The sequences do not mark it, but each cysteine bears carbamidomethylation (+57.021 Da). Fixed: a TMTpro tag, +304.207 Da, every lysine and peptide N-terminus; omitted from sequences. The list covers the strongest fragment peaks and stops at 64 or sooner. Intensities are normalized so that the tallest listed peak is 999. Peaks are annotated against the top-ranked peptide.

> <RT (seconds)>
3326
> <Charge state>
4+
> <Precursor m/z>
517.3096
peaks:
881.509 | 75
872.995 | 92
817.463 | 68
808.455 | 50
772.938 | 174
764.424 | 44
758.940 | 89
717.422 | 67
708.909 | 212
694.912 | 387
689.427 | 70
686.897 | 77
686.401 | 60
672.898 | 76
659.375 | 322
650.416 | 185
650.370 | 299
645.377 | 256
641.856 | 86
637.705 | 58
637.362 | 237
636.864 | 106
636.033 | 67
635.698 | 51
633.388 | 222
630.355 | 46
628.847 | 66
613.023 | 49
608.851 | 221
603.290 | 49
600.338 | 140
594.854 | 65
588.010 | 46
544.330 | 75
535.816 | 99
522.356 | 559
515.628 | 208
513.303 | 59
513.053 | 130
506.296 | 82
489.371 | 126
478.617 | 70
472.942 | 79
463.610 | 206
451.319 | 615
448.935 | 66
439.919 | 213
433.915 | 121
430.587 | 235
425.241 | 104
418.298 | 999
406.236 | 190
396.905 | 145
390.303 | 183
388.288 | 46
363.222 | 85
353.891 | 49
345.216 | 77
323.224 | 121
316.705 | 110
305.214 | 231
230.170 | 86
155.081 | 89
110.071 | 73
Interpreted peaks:
- 451.319: y1+ +K
- 522.356: y2+ +A
- 650.416: y3+ +Q
- 689.427: b3+ +RLD
- 345.216: b3++
- 544.330: b6++ +RLE
- 363.222: b6+++
- 608.851: b7++ +E
- 406.236: b7+++
- 659.375: b8++ +T
- 439.919: b8+++
- 708.909: b9++ +V
- 472.942: b9+++
- 772.938: b10++ +Q
- 515.628: b10+++
- 808.455: b11++ +A
- 633.388: y3-NH3+
- 535.816: b6-NH3++
- 600.338: b7-NH3++
- 650.370: b8-H2O++
- 764.424: b10-NH3++
- 513.053: p-NH3++++
- 305.214: cleaved tag
- 513.303: p-NH3++++ iso1
Leading candidate: RLDRLEETVQAK 99%
Monoisotopic mass: 2065.2141 Da; Explained intensity: 47%; Backbone bonds with an ion: 7 of 11; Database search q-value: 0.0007; Protein match: Coronin-1A (CORO1A, P31146); Protein positions: 450-461; Residues the ladder does not order: R1-D3, R4-E6

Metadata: The sample comes from Homo sapiens. Cleaved with trypsin. Instrument and fragmentation method: Orbitrap Exploris 480, HCD.